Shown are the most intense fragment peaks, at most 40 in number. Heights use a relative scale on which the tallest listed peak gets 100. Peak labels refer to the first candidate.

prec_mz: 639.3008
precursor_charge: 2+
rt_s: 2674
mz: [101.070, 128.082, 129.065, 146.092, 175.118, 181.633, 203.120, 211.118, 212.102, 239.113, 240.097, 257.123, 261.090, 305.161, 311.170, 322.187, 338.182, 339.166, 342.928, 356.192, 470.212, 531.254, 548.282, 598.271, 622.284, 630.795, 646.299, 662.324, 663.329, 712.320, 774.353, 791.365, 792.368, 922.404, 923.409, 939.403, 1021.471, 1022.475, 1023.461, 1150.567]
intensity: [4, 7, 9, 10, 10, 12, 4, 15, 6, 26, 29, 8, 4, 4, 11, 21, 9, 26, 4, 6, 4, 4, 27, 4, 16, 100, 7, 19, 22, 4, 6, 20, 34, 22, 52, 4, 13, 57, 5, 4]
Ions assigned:
101.070 → a1
175.118 → y1
212.102 → int. NP
239.113 → b2-18
240.097 → b2-17
257.123 → b2
261.090 → int. ME
305.161 → y2-17
322.187 → y2
338.182 → b3-18
339.166 → b3-17
356.192 → b3
531.254 → y4-17
548.282 → y4
662.324 → y5
791.365 → y6
922.404 → y7
1021.471 → y8
Peptide call: QQVMENPEFR (99%)
Chemical formula: C54H84N16O18S; Intensity explained: 40%; Bond coverage: 7 of 9; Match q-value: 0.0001; Observed mass: 1276.587 Da; Order not shown by the fragments: P7-E8

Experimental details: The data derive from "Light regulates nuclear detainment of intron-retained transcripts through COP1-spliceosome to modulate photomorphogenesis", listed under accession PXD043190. Source species: Arabidopsis thaliana. The sample was digested using trypsin. Precursors were fragmented using HCD; instrument: Orbitrap Fusion.